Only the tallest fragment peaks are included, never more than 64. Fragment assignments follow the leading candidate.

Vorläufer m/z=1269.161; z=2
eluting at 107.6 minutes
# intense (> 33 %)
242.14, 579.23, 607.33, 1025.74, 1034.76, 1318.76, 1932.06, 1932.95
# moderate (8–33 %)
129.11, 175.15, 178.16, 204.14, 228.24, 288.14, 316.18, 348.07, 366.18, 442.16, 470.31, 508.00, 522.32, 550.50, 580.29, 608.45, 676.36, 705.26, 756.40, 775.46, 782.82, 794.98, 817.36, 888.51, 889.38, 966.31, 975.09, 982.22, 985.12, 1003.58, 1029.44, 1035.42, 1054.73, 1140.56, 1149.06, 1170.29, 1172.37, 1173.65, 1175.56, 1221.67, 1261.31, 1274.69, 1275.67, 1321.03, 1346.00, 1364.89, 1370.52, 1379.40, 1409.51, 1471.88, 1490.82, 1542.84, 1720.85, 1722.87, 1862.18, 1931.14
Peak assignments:
175.15,y1 +R
288.14,y2 +I
676.36,y5 +QEM
775.46,y6 +V
888.51,y7 +L
1003.58,y8 +D
1173.65,y10 +GL
1274.69,y11 +T
1490.82,y13 +CI
1720.85,y15 +TE
1931.14,y17 +PI
966.31,y17(2+)
1034.76,y18(2+) +H
1149.06,y20(2+) +VE
242.14,b2 +LQ
470.31,b4 +VE
607.33,b5 +H
817.36,b7 +PI
1025.74,y18-H2O(2+)
1029.44,b9-H2O
579.23,a5
608.45,b5+i
889.38,y7+i
1275.67,y11+i
Putative IDs:
1. LQVEHPITECITGLDLVQEMIR [99%]
Chemical formula: C110H185N29O35S2 | Share of listed intensity explained: 46% | Cleavages seen: 13 of 21 | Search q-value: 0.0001 | Organism: Xenopus laevis | Precursor neutral mass: 2536.307 Da

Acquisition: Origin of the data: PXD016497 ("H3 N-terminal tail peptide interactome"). The sample analysed here came from Xenopus laevis. Experimental condition: material: egg extract; extract: biotinylated H3.3 N-terminal tail peptide pull-down, streptavidin beads. Enzymatic digestion was performed using trypsin. Precursors were fragmented using HCD; instrument: Orbitrap Fusion. Fragment tolerance: 0.5 m/z.